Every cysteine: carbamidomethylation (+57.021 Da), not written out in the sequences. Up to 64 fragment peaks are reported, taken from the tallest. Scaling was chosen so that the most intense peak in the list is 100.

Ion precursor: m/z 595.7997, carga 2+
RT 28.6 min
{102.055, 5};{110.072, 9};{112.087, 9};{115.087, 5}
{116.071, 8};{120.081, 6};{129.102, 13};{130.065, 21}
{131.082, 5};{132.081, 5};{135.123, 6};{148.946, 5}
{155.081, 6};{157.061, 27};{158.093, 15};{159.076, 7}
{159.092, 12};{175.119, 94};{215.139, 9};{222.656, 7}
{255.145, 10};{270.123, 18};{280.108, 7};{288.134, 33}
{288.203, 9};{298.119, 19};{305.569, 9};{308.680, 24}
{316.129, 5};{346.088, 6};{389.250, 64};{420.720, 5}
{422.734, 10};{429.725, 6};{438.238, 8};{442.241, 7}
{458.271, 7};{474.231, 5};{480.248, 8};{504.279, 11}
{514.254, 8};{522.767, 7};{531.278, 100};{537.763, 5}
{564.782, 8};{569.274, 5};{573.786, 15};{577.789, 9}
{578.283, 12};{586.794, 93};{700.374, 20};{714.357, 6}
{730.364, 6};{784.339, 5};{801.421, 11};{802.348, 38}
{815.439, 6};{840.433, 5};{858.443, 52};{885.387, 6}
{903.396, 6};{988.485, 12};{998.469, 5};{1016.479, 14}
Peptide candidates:
- EWGTGRDTLR - 99%
Elemental formula: C50H79N17O17
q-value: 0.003
Source protein: Sarcoplasmic/endoplasmic reticulum calcium ATPase 1 (Atp2a1, Q8R429)
Residues: 551-560
Organism: Mus musculus
Observed mass: 1189.585 Da
Fragment annotation: a1 = 102.055; Imm-R-NH3 = 112.087; int(GT-CO) = 131.082; y1-NH3 = 158.093; int(GT) = 159.076; Imm-W = 159.092; y1 = 175.119; int(TL) = 215.139; a2 = 288.134; y2 = 288.203; b2-H2O = 298.119; b2 = 316.129; y3 = 389.250; y8-NH3(2+) = 429.725; y8(2+) = 438.238; y4 = 504.279; y9-NH3(2+) = 522.767; y9(2+) = 531.278; precursor-H2O(2+) = 586.794; y6-NH3 = 700.374; b7-H2O = 784.339; y7-NH3 = 801.421; b7 = 802.348; y8-NH3 = 858.443; b8-H2O = 885.387; b8 = 903.396; a9 = 988.485; b9-H2O = 998.469; b9 = 1016.479

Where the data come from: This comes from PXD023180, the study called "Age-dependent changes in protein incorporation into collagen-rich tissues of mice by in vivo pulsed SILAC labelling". Species: Mus musculus. Bone/cartilage: DTT/IAA, 4 M GuHCl, trypsin; plasma and cryomilled skin: urea/SDS extraction, methanol/chloroform precipitation, trypsin; C18 SPE. Nano-LC (50 cm EASY-Spray, 60 min gradient) on Orbitrap Fusion Lumos or Q Exactive HF. Conditions of this sample: treatment: pulsed SILAC heavy lysine diet. Proteolysis was carried out with trypsin. Fragmentation = HCD.